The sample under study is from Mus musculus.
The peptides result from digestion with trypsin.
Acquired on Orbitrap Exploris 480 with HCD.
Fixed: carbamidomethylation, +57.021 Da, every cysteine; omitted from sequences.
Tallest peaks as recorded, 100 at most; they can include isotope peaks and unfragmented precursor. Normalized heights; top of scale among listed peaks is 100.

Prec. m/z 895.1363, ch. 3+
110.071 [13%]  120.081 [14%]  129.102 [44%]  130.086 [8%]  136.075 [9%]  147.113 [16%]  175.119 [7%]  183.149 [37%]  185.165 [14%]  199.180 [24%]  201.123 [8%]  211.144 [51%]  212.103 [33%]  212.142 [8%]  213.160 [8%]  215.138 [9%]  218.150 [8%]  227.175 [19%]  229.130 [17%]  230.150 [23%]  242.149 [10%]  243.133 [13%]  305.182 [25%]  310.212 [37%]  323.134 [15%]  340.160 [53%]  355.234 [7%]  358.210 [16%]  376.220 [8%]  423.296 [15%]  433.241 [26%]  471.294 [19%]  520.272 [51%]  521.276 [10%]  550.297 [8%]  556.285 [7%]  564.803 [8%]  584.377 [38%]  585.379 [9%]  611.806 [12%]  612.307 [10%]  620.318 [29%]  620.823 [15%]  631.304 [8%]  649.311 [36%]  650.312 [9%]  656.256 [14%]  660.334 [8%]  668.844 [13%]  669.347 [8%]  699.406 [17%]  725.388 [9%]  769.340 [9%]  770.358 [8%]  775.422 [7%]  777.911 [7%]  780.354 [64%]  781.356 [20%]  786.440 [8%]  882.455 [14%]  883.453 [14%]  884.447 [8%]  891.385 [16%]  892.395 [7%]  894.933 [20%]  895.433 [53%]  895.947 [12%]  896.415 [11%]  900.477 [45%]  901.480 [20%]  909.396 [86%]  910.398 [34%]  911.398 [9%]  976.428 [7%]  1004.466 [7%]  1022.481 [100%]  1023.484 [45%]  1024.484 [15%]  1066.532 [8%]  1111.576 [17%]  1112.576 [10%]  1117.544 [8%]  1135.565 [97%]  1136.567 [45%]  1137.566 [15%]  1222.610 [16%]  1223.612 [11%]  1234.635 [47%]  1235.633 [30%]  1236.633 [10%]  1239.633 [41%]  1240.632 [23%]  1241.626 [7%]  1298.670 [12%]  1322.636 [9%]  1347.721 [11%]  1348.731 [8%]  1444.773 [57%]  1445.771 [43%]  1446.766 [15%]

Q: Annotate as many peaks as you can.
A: 129.102 is y1-H2O, 130.086 is y1-NH3, 147.113 is y1, 183.149 is PL-CO internal, 185.165 is LV-CO internal, 199.180 is LI-CO internal, 201.123 is y2-NH3, 211.144 is PL internal, 212.103 is NP internal, 212.142 is b2-H2O, 213.160 is LV internal, 215.138 is LE-CO internal, 218.150 is y2, 227.175 is LI internal, 230.150 is b2, 242.149 is QL internal, 243.133 is LE internal, 305.182 is y3, 310.212 is PLV internal, 340.160 is PNQ internal, 355.234 is QLI internal, 358.210 is b3, 376.220 is y4, 423.296 is PLVI internal, 433.241 is y5, 471.294 is b4, 520.272 is y6, 521.276 is y6 13C, 550.297 is PNQPL internal, 556.285 is b10++, 584.377 is b5, 585.379 is b5 13C, 611.806 is b11-NH3++, 612.307 is b11-NH3++ 13C, 620.318 is b11++, 620.823 is b11++ 13C, 631.304 is y7-H2O, 649.311 is y7, 650.312 is y7 13C, 660.334 is b12-NH3++, 668.844 is b12++, 669.347 is b12++ 13C, 699.406 is b6, 725.388 is b13++, 777.911 is y15-H2O++, 780.354 is y8, 781.356 is y8 13C, 786.440 is b7, 883.453 is b8-NH3, 891.385 is y9-H2O, 892.395 is y9-H2O 13C, 900.477 is b8, 901.480 is b8 13C, 909.396 is y9, 910.398 is y9 13C, 911.398 is y9 13C2, 1004.466 is y10-H2O, 1022.481 is y10, 1023.484 is y10 13C, 1024.484 is y10 13C2, 1111.576 is b10, 1112.576 is b10 13C, 1117.544 is y11-H2O, 1135.565 is y11, 1136.567 is y11 13C, 1137.566 is y11 13C2, 1222.610 is b11-NH3, 1223.612 is b11-NH3 13C, 1234.635 is y12, 1235.633 is y12 13C, 1236.633 is y12 13C2, 1239.633 is b11, 1240.632 is b11 13C, 1241.626 is b11 13C2, 1347.721 is y13, 1348.731 is y13 13C, 1444.773 is y14, 1445.771 is y14 13C, 1446.766 is y14 13C2

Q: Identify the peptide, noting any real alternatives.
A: TKQLIDSNPNQPLVILEMESGASAK
Probability: 99%

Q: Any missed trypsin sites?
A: Total missed: 1 (after K2).

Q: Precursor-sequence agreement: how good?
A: Error -1.0 ppm vs. calculated m/z 895.1372.